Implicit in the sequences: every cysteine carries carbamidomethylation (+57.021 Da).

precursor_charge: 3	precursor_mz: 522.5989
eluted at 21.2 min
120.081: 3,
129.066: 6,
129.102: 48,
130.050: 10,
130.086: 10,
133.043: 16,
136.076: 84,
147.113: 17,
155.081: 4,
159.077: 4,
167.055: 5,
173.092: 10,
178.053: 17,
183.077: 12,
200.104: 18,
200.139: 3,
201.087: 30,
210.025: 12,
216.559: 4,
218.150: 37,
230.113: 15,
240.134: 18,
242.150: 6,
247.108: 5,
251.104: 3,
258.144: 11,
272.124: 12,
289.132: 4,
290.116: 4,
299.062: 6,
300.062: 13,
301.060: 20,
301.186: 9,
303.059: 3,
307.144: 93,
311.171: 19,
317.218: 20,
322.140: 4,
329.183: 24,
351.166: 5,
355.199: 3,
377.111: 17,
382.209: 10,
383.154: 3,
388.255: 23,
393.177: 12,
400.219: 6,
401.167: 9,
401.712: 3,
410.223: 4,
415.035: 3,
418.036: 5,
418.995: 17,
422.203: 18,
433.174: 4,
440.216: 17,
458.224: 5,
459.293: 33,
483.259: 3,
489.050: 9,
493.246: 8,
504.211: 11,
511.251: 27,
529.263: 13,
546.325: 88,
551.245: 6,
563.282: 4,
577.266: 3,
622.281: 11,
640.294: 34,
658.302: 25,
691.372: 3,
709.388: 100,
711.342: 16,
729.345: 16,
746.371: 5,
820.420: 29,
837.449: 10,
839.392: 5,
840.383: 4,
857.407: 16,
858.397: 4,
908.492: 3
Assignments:
* 129.102 = y1-H2O
* 130.086 = y1-NH3
* 136.076 = Y immonium
* 147.113 = y1
* 159.077 = int. SA
* 173.092 = int. AE-CO
* 183.077 = int. AE-H2O
* 200.104 = int. AQ
* 200.139 = y2-H2O
* 201.087 = int. AE
* 218.150 = y2
* 230.113 = int. SAA
* 240.134 = b2-H2O
* 242.150 = int. AAV
* 251.104 = int. YS
* 258.144 = b2
* 272.124 = int. AEA
* 301.186 = a3
* 311.171 = b3-H2O
* 317.218 = y3
* 322.140 = int. YSA
* 329.183 = b3
* 355.199 = y7(2+)
* 388.255 = y4
* 393.177 = int. YSAA
* 400.219 = int. KAEA
* 401.167 = int. AEAQ[Deamidated]
* 410.223 = y8-H2O(2+)
* 440.216 = b4-H2O
* 458.224 = b4
* 459.293 = y5
* 511.251 = b5-H2O
* 529.263 = b5
* 546.325 = y6
* 640.294 = b6-H2O
* 658.302 = b6
* 691.372 = y7-H2O
* 709.388 = y7
* 711.342 = b7-H2O
* 729.345 = b7
* 820.420 = y8-NH3
* 837.449 = y8
* 839.392 = b8-H2O
* 840.383 = b8-NH3
* 857.407 = b8
* 908.492 = y9
Likeliest peptide: EKAEAQ[Deamidated]AQYSAAVAK - near certain
Calculated monoisotopic mass: 1564.7733 Da
Mass error: +1.0 ppm
Share of listed intensity explained: 71%
Bonds covered: 13 of 14
Protein: Inter-alpha-trypsin inhibitor heavy chain H4 (ITIH4, Q14624)
Position in protein: 97-111
Species: Homo sapiens
Measured neutral mass: 1564.775 Da
Stretches of unproven order: E1-K2

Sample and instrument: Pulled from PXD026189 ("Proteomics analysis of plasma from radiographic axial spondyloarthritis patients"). In terms of species, the sample is from Homo sapiens. Proteolysis: trypsin. The instrument was Q Exactive HF.